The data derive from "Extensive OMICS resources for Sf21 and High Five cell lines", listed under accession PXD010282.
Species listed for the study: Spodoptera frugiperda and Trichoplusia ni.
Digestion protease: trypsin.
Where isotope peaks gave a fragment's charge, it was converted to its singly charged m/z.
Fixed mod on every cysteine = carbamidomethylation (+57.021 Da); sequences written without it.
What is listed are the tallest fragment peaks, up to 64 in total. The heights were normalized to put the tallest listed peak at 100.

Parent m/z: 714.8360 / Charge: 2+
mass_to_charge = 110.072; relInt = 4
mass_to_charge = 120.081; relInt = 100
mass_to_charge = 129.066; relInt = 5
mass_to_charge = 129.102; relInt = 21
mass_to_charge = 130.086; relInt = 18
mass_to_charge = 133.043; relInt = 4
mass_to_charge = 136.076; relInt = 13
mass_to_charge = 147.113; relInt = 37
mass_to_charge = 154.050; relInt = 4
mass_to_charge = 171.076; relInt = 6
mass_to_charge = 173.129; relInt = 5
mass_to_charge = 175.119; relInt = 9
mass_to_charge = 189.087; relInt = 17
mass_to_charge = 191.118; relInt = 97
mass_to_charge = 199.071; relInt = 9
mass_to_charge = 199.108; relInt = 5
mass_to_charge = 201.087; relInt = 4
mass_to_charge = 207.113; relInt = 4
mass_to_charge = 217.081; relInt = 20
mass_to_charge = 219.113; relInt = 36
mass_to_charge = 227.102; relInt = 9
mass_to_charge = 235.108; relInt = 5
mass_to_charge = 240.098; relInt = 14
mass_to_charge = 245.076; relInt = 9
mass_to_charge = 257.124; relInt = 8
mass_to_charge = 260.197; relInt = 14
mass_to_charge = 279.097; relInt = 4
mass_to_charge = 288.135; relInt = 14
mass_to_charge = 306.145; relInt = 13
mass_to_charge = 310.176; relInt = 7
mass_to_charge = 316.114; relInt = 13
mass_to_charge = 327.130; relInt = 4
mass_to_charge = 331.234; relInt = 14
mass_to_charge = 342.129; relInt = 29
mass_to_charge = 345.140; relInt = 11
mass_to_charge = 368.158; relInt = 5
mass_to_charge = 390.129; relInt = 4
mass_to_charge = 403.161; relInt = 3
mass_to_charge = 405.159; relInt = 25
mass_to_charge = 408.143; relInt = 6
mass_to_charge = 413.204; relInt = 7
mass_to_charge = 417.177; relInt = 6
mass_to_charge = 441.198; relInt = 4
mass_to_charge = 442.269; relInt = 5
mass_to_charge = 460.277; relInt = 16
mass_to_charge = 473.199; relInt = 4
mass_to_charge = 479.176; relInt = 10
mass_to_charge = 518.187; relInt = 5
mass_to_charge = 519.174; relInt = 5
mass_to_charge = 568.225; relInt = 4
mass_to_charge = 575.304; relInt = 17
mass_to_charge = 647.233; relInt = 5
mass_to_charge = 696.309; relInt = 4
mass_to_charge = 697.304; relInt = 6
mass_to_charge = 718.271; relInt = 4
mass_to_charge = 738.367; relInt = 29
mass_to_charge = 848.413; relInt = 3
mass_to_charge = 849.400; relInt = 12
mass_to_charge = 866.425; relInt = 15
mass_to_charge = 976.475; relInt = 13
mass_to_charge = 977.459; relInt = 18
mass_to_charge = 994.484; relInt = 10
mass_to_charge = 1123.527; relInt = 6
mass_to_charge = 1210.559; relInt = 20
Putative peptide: AFSEQQYDEAIK
Confidence: confident, 99%
PTMs: none | Precursor error: +0.4 ppm | Bonds covered: 10 of 11 | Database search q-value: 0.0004
Fragment assignments:
y1	147.11
y2	260.20
y3	331.23
y4	460.28
y5	575.30
y6	738.37
y7	866.43
y8	994.48
y9	1123.53
y10	1210.56
b2	219.11
b3	306.15
y1-H2O	129.10
y1-NH3	130.09
y4-H2O	442.27
y7-H2O	848.41
y7-NH3	849.40
y8-H2O	976.48
y8-NH3	977.46
b3-H2O	288.14
b4-H2O	417.18
a2	191.12
internal SE-CO	189.09
internal SE-H2O	199.07
internal EA	201.09
internal FS-CO	207.11
internal SE	217.08
internal FS	235.11
internal DE	245.08
internal QQ	257.12
internal YD	279.10
internal DEA	316.11
internal SEQ-H2O	327.13
internal SEQ	345.14
internal YDE-H2O	390.13
internal YDE	408.14
internal SEQQ	473.20
internal YDEA	479.18
imm. F	120.08
imm. Y	136.08